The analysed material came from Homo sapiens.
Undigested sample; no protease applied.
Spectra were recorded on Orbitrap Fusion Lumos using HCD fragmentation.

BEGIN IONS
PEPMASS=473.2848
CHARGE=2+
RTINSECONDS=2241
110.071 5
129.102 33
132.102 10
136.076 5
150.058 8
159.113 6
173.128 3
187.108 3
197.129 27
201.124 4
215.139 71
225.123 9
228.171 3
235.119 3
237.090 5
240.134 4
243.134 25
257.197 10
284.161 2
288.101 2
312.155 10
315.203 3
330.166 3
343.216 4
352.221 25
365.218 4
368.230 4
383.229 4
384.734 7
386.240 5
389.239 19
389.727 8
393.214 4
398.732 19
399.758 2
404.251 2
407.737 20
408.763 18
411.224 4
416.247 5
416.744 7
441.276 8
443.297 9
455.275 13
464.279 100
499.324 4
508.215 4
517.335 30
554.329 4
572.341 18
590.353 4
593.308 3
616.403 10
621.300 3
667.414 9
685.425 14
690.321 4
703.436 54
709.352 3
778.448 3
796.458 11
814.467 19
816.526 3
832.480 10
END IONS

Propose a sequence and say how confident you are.
ELSVKKEL (high)

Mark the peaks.
464.279 parent-H2O²⁺, 215.139 a2, 703.436 y6, 517.335 y4, 352.221 y6²⁺, 243.134 b2, 407.737 b7²⁺, 389.239 y3, 398.732 b7-H2O²⁺, 814.467 b7, 408.763 y7²⁺, 685.425 b6, 796.458 b7-H2O, 616.403 y5, 132.102 y1, 257.197 KK internal, 312.155 b3-H2O, 667.414 b6-H2O, 443.297 SVKK internal, 225.123 b2-H2O, 159.113 SV-CO internal, 386.240 KKE internal, 201.124 LS internal, 411.224 b4-H2O, 343.216 b6²⁺, 499.324 y4-H2O, 368.230 KKE-H2O internal, 228.171 VK internal, 330.166 b3, 187.108 SV internal, 173.128 LS-CO internal, 816.526 y7, 315.203 SVK internal, 399.758 y7-H2O²⁺

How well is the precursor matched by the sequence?
Against the calculated m/z of 473.2844, the error is +0.8 ppm.

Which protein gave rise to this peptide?
UTP--glucose-1-phosphate uridylyltransferase (UGP2, Q16851), residues 29 to 36.

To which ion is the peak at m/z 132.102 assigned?
The peak at m/z 132.102 belongs to y1, i.e. the last residue (L), charge 1+.

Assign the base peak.
At m/z 464.279 the ion is parent-H2O²⁺, which denotes the whole peptide after loss of water.